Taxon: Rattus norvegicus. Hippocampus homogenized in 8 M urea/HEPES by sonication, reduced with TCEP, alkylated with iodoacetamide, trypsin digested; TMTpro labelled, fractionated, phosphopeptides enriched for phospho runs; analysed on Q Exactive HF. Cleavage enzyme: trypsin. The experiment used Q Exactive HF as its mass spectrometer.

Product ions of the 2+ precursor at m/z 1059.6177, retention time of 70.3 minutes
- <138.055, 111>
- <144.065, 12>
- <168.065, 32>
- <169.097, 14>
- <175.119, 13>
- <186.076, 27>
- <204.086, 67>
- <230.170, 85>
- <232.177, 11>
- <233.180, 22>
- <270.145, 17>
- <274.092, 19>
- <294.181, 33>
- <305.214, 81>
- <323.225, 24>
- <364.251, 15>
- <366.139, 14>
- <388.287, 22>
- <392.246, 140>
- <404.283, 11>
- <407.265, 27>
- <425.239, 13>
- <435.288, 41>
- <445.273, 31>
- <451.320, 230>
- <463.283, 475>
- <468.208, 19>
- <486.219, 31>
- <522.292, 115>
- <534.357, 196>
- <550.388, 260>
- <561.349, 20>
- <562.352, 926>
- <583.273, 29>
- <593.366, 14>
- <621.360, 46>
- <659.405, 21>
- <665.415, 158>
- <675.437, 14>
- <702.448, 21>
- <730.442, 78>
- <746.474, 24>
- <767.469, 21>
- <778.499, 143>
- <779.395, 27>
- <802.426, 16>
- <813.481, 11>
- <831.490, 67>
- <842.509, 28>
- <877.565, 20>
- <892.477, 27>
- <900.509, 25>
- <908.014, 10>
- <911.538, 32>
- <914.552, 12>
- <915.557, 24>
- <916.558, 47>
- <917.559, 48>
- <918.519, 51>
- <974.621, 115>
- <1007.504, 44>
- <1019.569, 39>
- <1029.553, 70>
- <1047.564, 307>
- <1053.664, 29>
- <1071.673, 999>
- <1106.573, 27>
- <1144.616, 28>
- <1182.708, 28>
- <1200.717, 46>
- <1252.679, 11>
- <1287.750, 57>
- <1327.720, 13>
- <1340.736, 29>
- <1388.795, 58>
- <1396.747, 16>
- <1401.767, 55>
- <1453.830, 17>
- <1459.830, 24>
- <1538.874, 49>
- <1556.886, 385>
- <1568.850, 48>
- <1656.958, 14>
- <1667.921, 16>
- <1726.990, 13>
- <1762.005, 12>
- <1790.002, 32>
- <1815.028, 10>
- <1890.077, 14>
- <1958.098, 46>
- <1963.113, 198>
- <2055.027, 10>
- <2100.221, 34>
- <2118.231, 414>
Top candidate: (+304.21)-SAVPATSEPPVLDVK(+304.21) (prob. 0.99)
Intensity explained: 81%
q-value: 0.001
Protein match: Cytochrome b-c1 complex subunit Rieske, mitochondrial (Uqcrfs1, P20788)
Residues: 32-46
Observed mass: 2117.221 Da
Stretches of unproven order: none
Peak assignments: 1071.673 y7; 562.352 b3; 463.283 b2; 2118.231 precursor; 1556.886 y12; 1047.564 b8; 550.388 y2; 451.320 y1; 534.357 a3; 665.415 y3; 778.499 y4; 392.246 b1; 522.292 int. PPVLD; 974.621 y6; 305.214 cleaved tag; 730.442 b5; 1029.553 b8-18; 831.490 b6; 1388.795 y10; 1287.750 y9; 918.519 b7; 1538.874 y12-18; 1568.850 b13; 621.360 int. PPVLDV; 1200.717 y8; 435.288 a2; 1019.569 a8; 294.181 int. PPV; 445.273 b2-18; 486.219 int. PATSE; 1340.736 b11; 583.273 int. PATSEP; 1053.664 y7-18; 1144.616 b9; 1182.708 y8-18; 407.265 int. PPVL; 900.509 b7-18; 1459.830 y11; 659.405 b4; 702.448 a5; 877.565 y5; 1453.830 b12; 270.145 int. PAT; 1667.921 b14; 364.251 a1; 169.097 int. PA; 425.239 int. PVLD; 1726.990 y14; 813.481 b6-18